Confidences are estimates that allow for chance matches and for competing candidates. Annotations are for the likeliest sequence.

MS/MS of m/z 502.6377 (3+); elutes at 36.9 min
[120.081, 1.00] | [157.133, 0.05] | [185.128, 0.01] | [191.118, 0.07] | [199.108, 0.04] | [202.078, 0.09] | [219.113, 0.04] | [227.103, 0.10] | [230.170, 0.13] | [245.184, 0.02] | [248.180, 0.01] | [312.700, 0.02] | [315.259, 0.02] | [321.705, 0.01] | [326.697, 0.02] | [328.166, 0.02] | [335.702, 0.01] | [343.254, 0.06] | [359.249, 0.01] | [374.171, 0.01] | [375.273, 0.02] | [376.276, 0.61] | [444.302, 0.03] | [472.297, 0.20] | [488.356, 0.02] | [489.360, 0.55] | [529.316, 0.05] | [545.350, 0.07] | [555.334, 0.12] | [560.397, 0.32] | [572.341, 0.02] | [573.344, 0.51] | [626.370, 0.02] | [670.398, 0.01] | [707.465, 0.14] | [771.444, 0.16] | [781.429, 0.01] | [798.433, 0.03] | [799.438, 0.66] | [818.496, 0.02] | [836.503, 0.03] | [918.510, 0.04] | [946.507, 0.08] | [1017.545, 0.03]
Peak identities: 376.276 y1 +K(+229.16), 489.360 y2 +L, 245.184 y2++, 560.397 y3 +A, 707.465 y4 +F, 836.503 y5 +E, 343.254 b1 +(+229.16)-L, 472.297 b2 +E, 573.344 b3 +T, 670.398 b4 +P, 799.438 b5 +E, 946.507 b6 +F, 1017.545 b7 +A, 359.249 y1-NH3, 818.496 y5-H2O, 555.334 b3-H2O, 781.429 b5-H2O, 315.259 a1, 444.302 a2, 545.350 a3, 771.444 a5, 918.510 a6, 157.133 internal AL-CO, 185.128 internal AL, 191.118 internal FA-CO, 199.108 internal TP, 219.113 internal FA, 227.103 internal PE, 374.171 internal PEF, 120.081 Imm-F, 230.170 intact tag
Rank 1: (+229.16)-LETPEFALK(+229.16) (confidence 0.99)
Mods: a TMT 6/10/11-plex tag on the N-terminus and a TMT 6/10/11-plex tag on K9 | Formula: C65[13C]8H118N12[15N]2O19 | Calculated monoisotopic mass: 1504.8907 Da | Protein match: Twin-arginine translocation signal domain-containing protein (EG352_22210, A0AAD0YWA5) | Residues: 323-331 | Order taken from the database: none

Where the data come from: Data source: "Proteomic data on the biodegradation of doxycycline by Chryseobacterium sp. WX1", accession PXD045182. The specimen is from Chryseobacterium sp. P567. The sample: strain: WX1; material: cells; time: 24 h; medium: doxycycline degradation medium. For digestion, trypsin was used. MS2 spectra: HCD, acquired on Orbitrap Exploris 480.